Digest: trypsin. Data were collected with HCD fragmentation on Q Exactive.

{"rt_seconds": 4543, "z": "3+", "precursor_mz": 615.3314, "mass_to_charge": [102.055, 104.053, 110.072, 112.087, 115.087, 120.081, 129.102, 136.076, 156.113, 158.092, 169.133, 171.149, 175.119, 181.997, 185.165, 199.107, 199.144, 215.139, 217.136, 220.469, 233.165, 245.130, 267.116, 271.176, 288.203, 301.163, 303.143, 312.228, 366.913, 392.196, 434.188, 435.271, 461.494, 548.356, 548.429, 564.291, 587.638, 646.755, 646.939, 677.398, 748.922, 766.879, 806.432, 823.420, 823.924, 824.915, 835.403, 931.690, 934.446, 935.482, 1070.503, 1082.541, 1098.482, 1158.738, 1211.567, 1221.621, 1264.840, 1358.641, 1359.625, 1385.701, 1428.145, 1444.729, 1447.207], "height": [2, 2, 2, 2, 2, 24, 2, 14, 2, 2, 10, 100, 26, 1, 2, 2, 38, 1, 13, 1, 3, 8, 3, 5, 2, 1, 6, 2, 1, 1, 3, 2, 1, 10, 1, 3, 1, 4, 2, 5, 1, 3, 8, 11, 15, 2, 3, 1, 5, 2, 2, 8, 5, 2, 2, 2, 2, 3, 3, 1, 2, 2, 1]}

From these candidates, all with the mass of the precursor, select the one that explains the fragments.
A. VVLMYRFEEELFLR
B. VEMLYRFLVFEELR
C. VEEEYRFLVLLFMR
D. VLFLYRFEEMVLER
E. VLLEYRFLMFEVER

A, that is, VVLMYRFEEELFLR. Matched b and y fragment ions: 12 for A, 2 for B, 1 for C, 1 for D and 1 for E.

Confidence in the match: 0.99
Peaks accounted for:
102.055,immonium E
104.053,immonium M
112.087,immonium R-NH3
120.081,immonium F
136.076,immonium Y
158.092,y1-NH3
171.149,a2
175.119,y1
199.144,b2
217.136,internal-LM-CO
245.130,internal-LM
271.176,y2-NH3
288.203,y2
312.228,b3
435.271,y3
548.356,y4
677.398,y5
766.879,y11^2
806.432,y6
823.420,y12^2
823.924,y12^2+i
935.482,y7
1082.541,y8
1221.621,y9-NH3